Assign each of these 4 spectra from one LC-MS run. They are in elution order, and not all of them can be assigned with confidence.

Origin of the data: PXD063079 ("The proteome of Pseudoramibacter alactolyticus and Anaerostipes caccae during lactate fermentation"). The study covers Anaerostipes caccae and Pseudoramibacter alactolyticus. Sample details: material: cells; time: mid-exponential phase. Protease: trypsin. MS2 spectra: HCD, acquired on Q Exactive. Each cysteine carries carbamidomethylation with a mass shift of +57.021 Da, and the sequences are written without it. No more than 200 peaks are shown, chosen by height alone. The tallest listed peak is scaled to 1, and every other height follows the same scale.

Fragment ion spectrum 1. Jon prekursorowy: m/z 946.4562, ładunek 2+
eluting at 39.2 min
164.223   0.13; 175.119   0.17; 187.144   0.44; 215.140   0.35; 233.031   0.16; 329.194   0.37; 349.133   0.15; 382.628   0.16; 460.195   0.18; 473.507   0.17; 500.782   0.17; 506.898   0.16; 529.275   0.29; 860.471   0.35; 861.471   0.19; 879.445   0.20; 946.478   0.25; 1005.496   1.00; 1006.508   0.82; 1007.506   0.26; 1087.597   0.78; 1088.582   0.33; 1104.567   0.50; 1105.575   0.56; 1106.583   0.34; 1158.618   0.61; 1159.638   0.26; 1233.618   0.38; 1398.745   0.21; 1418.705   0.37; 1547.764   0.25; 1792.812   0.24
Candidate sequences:
1) AGDADGM(+15.99)VAGAVNSSANVLR via the M+1 peak: about even
Matched peaks: y1 = 175.119, y8 = 860.471, y11 = 1087.597, y12 = 1158.618, y8 isotope = 861.471

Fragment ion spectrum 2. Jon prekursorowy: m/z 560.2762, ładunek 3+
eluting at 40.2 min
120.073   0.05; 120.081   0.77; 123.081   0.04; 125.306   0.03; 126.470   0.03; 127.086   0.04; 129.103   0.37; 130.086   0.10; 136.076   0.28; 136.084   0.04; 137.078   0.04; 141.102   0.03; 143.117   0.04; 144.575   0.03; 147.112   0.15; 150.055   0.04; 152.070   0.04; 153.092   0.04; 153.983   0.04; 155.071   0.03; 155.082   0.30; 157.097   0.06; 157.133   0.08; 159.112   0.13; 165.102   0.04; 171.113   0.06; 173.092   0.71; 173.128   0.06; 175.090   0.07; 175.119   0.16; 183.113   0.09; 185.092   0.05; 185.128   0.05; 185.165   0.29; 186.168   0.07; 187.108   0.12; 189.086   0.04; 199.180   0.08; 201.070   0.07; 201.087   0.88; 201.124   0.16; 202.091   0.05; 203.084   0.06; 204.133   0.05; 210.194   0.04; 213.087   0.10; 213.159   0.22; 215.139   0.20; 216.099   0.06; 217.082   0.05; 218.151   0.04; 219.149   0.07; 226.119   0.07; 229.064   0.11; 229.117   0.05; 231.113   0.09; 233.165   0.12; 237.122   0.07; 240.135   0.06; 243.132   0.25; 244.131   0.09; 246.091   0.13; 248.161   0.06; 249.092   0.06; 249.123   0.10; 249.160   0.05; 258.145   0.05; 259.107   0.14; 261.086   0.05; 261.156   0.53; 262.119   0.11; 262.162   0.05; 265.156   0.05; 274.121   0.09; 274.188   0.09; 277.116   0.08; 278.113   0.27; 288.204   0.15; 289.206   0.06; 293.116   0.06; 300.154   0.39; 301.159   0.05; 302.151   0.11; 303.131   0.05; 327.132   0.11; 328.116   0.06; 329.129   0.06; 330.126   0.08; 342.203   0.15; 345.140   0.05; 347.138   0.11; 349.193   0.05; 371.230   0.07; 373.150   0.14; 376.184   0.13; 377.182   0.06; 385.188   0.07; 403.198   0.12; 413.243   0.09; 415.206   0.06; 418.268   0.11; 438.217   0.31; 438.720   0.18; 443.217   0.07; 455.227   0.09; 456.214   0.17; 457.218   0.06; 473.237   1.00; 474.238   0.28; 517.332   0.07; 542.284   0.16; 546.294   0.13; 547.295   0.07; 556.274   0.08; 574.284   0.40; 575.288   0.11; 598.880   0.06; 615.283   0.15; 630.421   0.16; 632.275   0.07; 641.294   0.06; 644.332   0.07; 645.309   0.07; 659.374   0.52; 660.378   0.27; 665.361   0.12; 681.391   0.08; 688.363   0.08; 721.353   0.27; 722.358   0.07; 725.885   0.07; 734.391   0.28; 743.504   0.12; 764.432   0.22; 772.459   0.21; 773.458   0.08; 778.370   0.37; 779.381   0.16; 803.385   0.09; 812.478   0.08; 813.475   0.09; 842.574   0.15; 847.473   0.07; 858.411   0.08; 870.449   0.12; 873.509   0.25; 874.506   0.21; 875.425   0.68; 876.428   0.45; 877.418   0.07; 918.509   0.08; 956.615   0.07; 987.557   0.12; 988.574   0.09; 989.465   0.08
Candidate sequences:
1) AEVIEFNPGFTPDNK via the M+1 peak: almost certain
Matched intensity: 56% | Protein's organism: Anaerostipes caccae | Order not fixed by the main ion series: A1-E2
Matched peaks: y1 = 147.112, y2 = 261.156, y3 = 376.184, y4 = 473.237, y4 2+ = 237.122, y5 = 574.284, y6 = 721.353, y7 = 778.370, y8 = 875.425, y8 2+ = 438.217, y9 = 989.465, b2 = 201.087, b3 = 300.154, b4 = 413.243, b5 = 542.284, b7 = 803.385, y1-H2O = 129.103, y1-NH3 = 130.086, y2-NH3 = 244.131, y4-H2O = 455.227, y4-NH3 = 456.214, y5-H2O = 556.274, y8-NH3 = 858.411, a2 = 173.092, PG-CO internal = 127.086, PG internal = 155.082, PD-CO internal = 185.092, VI-CO internal = 185.165, EV-CO internal = 201.124, PD internal = 213.087, VI internal = 213.159, IE-CO internal = 215.139, EV internal = 229.117, FT-H2O internal = 231.113, IE internal = 243.132, FT internal = 249.123, EF-H2O internal = 259.107, FN internal = 262.119, EF internal = 277.116, PGF internal = 302.151, PDN internal = 327.132, EVI internal = 342.203, PGFT internal = 403.198, F immonium = 120.081, VI-CO internal isotope = 186.168, b2 isotope = 202.091, y2 isotope = 262.162, b3 isotope = 301.159, y8 2+ isotope = 438.720, y4-NH3 isotope = 457.218, y4 isotope = 474.238, y5 isotope = 575.288, y6 isotope = 722.358, y8 isotope = 876.428

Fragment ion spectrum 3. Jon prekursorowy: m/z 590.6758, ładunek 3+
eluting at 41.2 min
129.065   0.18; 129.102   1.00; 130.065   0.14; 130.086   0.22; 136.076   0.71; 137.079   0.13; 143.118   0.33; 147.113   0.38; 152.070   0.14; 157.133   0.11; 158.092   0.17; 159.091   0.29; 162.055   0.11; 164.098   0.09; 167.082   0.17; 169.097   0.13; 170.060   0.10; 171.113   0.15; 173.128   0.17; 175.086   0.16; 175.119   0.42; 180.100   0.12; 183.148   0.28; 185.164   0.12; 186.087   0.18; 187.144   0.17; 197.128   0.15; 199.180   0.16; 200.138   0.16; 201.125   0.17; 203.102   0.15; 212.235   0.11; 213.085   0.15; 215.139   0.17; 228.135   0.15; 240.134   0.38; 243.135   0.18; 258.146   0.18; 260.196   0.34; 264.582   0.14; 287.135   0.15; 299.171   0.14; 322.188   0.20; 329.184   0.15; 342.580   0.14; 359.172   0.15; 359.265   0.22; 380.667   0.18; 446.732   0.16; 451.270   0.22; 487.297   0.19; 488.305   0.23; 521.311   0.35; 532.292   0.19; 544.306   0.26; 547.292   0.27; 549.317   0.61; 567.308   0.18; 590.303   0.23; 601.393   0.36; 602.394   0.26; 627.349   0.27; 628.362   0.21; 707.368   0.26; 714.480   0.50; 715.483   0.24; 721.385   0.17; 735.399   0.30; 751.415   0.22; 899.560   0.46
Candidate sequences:
1) EKAPIETTGQLIEVIK via the M+1 peak: almost certain
Matched intensity: 34% | Protein's organism: Anaerostipes caccae | Order not fixed by the main ion series: E1-K2, P4-T8, G9-Q10
Matched peaks: y1 = 147.113, y2 = 260.196, y3 = 359.265, y4 = 488.305, y5 = 601.393, y6 = 714.480, y8 = 899.560, b2 = 258.146, b3 = 329.184, y1-H2O = 129.102, y1-NH3 = 130.086, b2-H2O = 240.134, b5-H2O = 521.311, TGQ internal = 287.135, GQL internal = 299.171, y5 isotope = 602.394, y6 isotope = 715.483

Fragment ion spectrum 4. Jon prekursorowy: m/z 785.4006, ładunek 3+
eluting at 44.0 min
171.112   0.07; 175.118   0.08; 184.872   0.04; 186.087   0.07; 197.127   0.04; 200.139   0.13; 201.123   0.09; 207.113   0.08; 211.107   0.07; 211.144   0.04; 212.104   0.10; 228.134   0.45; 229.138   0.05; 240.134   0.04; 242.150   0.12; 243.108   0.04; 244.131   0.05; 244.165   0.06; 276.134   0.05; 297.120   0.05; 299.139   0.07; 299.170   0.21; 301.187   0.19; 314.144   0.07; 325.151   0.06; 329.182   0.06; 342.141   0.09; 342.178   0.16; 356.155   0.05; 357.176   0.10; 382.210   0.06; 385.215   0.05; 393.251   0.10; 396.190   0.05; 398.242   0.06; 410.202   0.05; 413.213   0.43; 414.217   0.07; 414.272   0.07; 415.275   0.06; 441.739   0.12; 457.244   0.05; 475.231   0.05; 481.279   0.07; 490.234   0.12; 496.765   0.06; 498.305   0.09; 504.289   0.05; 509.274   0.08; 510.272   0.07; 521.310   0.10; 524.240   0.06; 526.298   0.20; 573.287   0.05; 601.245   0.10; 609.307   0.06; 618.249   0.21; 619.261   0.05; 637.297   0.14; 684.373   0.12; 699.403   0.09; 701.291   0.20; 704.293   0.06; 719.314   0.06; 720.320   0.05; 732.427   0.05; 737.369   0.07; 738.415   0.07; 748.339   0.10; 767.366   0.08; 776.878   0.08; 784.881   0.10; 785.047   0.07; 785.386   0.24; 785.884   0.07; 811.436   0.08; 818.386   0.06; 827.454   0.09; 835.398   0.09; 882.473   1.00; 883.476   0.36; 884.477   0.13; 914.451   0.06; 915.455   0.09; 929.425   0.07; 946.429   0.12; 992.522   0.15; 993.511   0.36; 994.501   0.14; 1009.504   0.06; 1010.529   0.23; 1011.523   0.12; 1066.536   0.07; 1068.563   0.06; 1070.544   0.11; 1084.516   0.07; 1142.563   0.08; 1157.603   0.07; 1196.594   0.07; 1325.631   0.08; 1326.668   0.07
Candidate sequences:
1) VQNAIPNSGFDTVQPTYQFVK via the M+1 peak: highly likely
Matched intensity: 55% | Protein's organism: Anaerostipes caccae | Order not fixed by the main ion series: V1-Q2, P6-V13, P15-T16, F19-K21
Matched peaks: y3 = 393.251, y3 2+ = 197.127, y4 = 521.310, y5 = 684.373, y7 = 882.473, y7 2+ = 441.739, y8 = 1010.529, y16 2+ = 914.451, b2 = 228.134, b3 = 342.178, b4 = 413.213, b5 = 526.298, y4-NH3 = 504.289, y8-H2O = 992.522, y8-NH3 = 993.511, y8-H2O 2+ = 496.765, b2-NH3 = 211.107, b3-NH3 = 325.151, b4-NH3 = 396.190, b5-NH3 = 509.274, b13-H2O = 1325.631, a2 = 200.139, a5 = 498.305, NA internal = 186.087, TV internal = 201.123, IP internal = 211.144, PN internal = 212.104, QN internal = 243.108, QF internal = 276.134, NAI internal = 299.170, QNA internal = 314.144, TVQ internal = 329.182, PNSG internal = 356.155, QPTY internal = 490.234, PNSGFD internal = 618.249, PTYQF internal = 637.297, b2 isotope = 229.138, b4 isotope = 414.217, y7 isotope = 883.476, y7 2nd isotope = 884.477